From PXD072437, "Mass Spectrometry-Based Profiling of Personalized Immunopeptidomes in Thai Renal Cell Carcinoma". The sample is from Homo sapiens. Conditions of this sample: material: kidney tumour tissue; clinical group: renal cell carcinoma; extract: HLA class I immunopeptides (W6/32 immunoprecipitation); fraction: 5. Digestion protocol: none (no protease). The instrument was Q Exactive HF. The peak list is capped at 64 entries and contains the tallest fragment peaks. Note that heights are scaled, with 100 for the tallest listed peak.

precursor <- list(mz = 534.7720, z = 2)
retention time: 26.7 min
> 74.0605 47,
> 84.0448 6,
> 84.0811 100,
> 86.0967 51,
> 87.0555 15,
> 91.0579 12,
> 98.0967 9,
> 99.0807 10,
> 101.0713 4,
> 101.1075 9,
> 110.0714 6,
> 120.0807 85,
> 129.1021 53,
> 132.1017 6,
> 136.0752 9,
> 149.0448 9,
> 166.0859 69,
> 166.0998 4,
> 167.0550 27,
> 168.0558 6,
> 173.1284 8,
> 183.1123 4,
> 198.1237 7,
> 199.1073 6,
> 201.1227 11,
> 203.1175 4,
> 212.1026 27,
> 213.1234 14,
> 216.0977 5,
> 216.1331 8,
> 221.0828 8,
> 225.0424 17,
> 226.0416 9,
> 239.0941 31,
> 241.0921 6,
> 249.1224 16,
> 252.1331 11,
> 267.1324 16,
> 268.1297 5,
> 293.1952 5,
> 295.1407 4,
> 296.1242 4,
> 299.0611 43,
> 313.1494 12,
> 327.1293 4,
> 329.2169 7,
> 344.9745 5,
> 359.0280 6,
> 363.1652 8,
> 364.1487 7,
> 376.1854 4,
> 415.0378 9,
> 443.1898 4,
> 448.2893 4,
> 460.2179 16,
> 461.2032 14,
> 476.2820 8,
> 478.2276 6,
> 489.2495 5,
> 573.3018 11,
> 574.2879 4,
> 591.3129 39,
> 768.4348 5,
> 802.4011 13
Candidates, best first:
  KSIFDPNTF (99%)
Molecular formula: C50H73N11O15 | Calculated monoisotopic mass: 1067.5288 Da | Mass error: +0.6 ppm | Protein's organism: Homo sapiens | Observed mass: 1067.529 Da | Order not shown by the fragments: K1-S2, P6-N7
Annotation:
> 74.0605 47 [Imm-T],
> 84.0448 6 [unassigned],
> 84.0811 100 [Imm-K-NH3],
> 86.0967 51 [Imm-L/I],
> 87.0555 15 [Imm-N],
> 91.0579 12 [unassigned],
> 98.0967 9 [unassigned],
> 99.0807 10 [unassigned],
> 101.0713 4 [unassigned],
> 101.1075 9 [a_1],
> 110.0714 6 [unassigned],
> 120.0807 85 [Imm-F],
> 129.1021 53 [unassigned],
> 132.1017 6 [unassigned],
> 136.0752 9 [unassigned],
> 149.0448 9 [unassigned],
> 166.0859 69 [y_1],
> 166.0998 4 [unassigned],
> 167.0550 27 [unassigned],
> 168.0558 6 [unassigned],
> 173.1284 8 [internal SI-CO],
> 183.1123 4 [internal SI-H2O],
> 198.1237 7 [b_2-H2O],
> 199.1073 6 [b_2-NH3],
> 201.1227 11 [internal SI],
> 203.1175 4 [unassigned],
> 212.1026 27 [internal PN],
> 213.1234 14 [unassigned],
> 216.0977 5 [internal NT],
> 216.1331 8 [b_2],
> 221.0828 8 [unassigned],
> 225.0424 17 [unassigned],
> 226.0416 9 [unassigned],
> 239.0941 31 [unassigned],
> 241.0921 6 [unassigned],
> 249.1224 16 [y_2-H2O],
> 252.1331 11 [unassigned],
> 267.1324 16 [y_2],
> 268.1297 5 [unassigned],
> 293.1952 5 [unassigned],
> 295.1407 4 [internal PNT-H2O],
> 296.1242 4 [unassigned],
> 299.0611 43 [unassigned],
> 313.1494 12 [internal PNT],
> 327.1293 4 [internal DPN],
> 329.2169 7 [b_3],
> 344.9745 5 [unassigned],
> 359.0280 6 [unassigned],
> 363.1652 8 [y_3-H2O],
> 364.1487 7 [y_3-NH3],
> 376.1854 4 [internal IFD],
> 415.0378 9 [unassigned],
> 443.1898 4 [unassigned],
> 448.2893 4 [a_4],
> 460.2179 16 [y_4-H2O],
> 461.2032 14 [y_4-NH3],
> 476.2820 8 [b_4],
> 478.2276 6 [y_4],
> 489.2495 5 [unassigned],
> 573.3018 11 [b_5-H2O],
> 574.2879 4 [b_5-NH3],
> 591.3129 39 [b_5],
> 768.4348 5 [unassigned],
> 802.4011 13 [b_7]